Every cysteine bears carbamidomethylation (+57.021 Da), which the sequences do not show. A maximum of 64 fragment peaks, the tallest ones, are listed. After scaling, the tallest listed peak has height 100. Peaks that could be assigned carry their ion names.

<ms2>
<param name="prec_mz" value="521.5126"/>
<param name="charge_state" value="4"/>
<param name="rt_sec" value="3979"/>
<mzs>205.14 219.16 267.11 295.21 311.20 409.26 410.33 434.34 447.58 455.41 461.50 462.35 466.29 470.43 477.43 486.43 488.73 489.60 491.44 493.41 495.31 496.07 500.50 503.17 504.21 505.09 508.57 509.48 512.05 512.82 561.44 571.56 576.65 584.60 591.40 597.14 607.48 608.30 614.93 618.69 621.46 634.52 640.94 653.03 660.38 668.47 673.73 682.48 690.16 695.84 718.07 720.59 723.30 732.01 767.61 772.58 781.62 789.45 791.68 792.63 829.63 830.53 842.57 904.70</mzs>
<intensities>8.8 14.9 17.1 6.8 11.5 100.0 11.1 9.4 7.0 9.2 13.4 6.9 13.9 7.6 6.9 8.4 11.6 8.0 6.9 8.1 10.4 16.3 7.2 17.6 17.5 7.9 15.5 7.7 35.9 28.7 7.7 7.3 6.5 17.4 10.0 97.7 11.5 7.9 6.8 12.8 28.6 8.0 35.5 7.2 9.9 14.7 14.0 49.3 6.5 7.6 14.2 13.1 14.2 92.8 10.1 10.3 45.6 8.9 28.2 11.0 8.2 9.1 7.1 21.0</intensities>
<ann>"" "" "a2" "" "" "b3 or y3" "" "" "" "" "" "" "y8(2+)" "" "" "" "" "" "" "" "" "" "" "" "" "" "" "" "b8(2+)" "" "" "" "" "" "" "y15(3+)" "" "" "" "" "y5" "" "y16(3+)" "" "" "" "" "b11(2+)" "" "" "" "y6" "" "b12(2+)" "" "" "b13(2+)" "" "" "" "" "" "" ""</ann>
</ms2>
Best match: YMNDEKIEEPNVVLPHR [99%]
PTMs: none | Formula: C91H143N25O29S | Theoretical neutral mass: 2082.0204 Da | Error: +0.4 ppm | Matched intensity: 48% | Protein match: Catabolite control protein A (ccpA, P67655) | Protein's organism: Staphylococcus aureus | Order not shown by the fragments: N3-E8, P10-N11, L14-R17

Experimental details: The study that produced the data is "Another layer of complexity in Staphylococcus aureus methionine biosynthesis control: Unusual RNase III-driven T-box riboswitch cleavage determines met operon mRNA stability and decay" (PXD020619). Taxonomy: Staphylococcus aureus subsp. aureus str. Newman. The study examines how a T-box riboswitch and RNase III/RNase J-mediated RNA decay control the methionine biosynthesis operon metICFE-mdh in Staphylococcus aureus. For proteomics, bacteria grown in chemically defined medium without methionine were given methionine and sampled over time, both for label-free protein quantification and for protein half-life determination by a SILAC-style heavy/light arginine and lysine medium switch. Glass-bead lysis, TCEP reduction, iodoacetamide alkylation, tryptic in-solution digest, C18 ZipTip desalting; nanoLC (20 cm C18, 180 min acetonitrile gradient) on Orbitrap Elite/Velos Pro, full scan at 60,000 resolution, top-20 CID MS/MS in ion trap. Proteins were digested with trypsin. Method used for fragmentation: CID. Fragment masses are of low resolution, good to about 0.5 m/z.